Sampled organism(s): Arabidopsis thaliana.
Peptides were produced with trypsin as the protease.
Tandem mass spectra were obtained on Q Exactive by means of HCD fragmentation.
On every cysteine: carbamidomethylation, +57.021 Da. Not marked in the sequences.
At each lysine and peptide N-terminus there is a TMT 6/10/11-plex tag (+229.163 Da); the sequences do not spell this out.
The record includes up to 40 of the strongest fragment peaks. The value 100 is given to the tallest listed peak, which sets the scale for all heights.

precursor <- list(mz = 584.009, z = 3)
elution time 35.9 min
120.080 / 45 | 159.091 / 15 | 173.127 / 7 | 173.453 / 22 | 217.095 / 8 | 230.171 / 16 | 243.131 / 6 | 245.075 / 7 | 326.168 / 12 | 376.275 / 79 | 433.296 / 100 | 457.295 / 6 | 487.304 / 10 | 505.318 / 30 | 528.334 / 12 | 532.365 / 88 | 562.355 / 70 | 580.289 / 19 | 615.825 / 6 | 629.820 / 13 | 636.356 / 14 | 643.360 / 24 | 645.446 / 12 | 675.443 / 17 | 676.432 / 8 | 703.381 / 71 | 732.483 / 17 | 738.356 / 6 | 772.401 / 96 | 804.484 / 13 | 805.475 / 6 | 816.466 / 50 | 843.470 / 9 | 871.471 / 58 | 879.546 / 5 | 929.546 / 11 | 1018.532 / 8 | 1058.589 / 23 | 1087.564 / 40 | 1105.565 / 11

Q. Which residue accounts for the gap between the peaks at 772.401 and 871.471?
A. Delta = 99.070; match: valine (V) (residue mass 99.068).

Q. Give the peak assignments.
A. y1 (376.275), y2 (433.296), y3 (532.365), y4 (645.446), y5 (732.483), y6 (879.546), b2 (457.295), b3 (528.334), b4 (643.360), b5 (772.401), b6 (871.471), b7 (1018.532), b8 (1105.565), b8-H2O (1087.564), a6 (843.470), internal DE (245.075), immonium F (120.080), intact tag (230.171)

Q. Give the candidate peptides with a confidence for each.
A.
1. NLADEVFSIVGK [99%]

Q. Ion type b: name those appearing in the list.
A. b2, b3, b4, b5, b6, b7 and b8.

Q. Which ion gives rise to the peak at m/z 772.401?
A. m/z: 772.401 | Ion: b5 | Description: the first 5 residues (NLADE), charge 1+

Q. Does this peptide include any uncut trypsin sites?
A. No site was missed.

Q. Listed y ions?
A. y1, y2, y3, y4, y5 and y6.